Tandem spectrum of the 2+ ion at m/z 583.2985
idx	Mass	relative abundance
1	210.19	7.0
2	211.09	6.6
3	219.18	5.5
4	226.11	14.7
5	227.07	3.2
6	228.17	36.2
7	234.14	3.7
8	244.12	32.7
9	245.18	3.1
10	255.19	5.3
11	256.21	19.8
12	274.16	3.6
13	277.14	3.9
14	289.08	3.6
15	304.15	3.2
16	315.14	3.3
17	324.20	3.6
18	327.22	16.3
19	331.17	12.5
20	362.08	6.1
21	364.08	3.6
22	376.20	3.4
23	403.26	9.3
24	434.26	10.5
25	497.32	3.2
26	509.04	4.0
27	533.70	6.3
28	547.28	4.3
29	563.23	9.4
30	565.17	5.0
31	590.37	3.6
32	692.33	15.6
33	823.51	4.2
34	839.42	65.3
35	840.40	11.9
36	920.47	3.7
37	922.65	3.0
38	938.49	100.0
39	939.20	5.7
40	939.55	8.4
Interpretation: VKVFEECSPK, 0.99
Formula: C52H84N12O16S
Calculated monoisotopic mass: 1164.5849 Da
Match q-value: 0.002
Species: Homo sapiens
Order taken from the database: V1-K2, P9-K10
Fragment matches: y8 938.49 | y7 839.42 | b2 228.17 | y2 244.12 | b3 327.22 | y6 692.33 | y2-H2O 226.11 | y3 331.17 | y7+i 840.40 | y4 434.26 | y5 563.23 | b2-H2O 210.19 | y8-H2O 920.47

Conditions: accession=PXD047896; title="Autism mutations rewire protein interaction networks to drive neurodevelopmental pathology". Source species: Homo sapiens. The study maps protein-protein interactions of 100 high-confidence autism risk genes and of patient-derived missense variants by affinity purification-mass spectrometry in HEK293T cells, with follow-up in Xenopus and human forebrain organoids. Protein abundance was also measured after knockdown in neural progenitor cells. Sample conditions: method: Orbitrap Fusion Lumos, label-free. Protein cleavage by trypsin. These are HCD spectra. Low-resolution MS/MS; allow 0.5 m/z on fragment masses.